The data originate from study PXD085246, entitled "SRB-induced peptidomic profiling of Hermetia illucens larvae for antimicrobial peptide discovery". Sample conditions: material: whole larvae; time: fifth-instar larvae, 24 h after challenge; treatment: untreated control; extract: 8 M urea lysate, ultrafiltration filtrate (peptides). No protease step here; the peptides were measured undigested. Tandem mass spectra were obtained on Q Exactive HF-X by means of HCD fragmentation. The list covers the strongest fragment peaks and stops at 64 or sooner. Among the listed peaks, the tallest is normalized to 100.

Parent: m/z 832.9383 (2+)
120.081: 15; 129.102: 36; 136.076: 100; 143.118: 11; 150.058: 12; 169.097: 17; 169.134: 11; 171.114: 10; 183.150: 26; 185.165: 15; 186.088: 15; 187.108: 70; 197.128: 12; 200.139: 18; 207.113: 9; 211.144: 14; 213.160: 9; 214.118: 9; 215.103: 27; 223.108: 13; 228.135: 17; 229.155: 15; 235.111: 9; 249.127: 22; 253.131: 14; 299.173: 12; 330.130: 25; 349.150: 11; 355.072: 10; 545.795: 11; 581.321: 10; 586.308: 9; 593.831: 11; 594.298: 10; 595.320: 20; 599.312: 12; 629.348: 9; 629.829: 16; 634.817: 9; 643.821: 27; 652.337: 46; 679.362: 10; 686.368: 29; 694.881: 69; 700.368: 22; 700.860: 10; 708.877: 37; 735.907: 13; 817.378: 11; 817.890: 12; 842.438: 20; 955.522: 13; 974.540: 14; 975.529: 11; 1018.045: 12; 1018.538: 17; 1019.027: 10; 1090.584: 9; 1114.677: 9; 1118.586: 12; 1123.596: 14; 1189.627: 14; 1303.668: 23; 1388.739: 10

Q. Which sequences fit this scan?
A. DVDIRKDLYANIVM 99%

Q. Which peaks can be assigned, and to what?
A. 150.058 is y(1) +M, 249.127 is y(2) +V, 215.103 is b(2) +DV, 330.130 is b(3) +D, 599.312 is b(5) +IR, 842.438 is b(7) +KD, 955.522 is b(8) +L, 1118.586 is b(9) +Y, 1189.627 is b(10) +A, 595.320 is b(10)^2, 1303.668 is b(11) +N, 652.337 is b(11)^2, 708.877 is b(12)^2 +I, 586.308 is b(10)-H2O^2, 643.821 is b(11)-NH3^2, 700.368 is b(12)-NH3^2, 187.108 is a(2), 1090.584 is a(9), 185.165 is int. IV-CO, 186.088 is int. AN, 200.139 is int. NI-CO, 213.160 is int. IV, 228.135 is int. NI, 299.173 is int. ANI, 349.150 is int. YAN, 136.076 is Imm-Y

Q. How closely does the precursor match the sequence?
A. Compared with the calculated m/z (832.9374), the error amounts to +1.0 ppm.

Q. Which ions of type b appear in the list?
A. b2, b3, b5, b7, b8, b9, b10, b11 and b12.